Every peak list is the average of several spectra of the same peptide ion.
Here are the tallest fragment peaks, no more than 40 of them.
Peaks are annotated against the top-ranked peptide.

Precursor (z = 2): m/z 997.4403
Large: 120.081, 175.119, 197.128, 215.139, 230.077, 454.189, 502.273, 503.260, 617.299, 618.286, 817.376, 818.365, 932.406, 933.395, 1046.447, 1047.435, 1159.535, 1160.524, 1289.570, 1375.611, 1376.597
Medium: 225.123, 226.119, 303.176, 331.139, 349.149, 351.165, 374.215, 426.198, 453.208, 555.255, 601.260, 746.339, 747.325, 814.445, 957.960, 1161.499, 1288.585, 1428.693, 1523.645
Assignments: 175.119 = y1; 303.176 = y2; 374.215 = y3; 502.273 = y4; 617.299 = y5; 746.339 = y6; 817.376 = y7; 932.406 = y8; 1047.435 = y9; 1160.524 = y10; 1289.570 = y11; 1376.597 = y12; 1523.645 = y13; 618.286 = b6; 225.123 = b2-18; 453.208 = b5-18; 454.189 = b5-17; 601.260 = b6-17; 215.139 = a2; 120.081 = immonium F; 818.365 = y7 M+1
Best match: EIGNGFSELN[Deamidated]DAEDQAQR (60%) / EIGNGFSELNDAEDQ[Deamidated]AQR (25%) / EIGN[Deamidated]GFSELNDAEDQAQR (10%)
Positional isomers that this scan does not fully resolve.
Protein match: Lysine--tRNA ligase (lysS, P0A8N3)
Position in protein: 422-439
Species: Escherichia coli

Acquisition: Organism of origin: Escherichia coli. Ion dissociation was performed by HCD.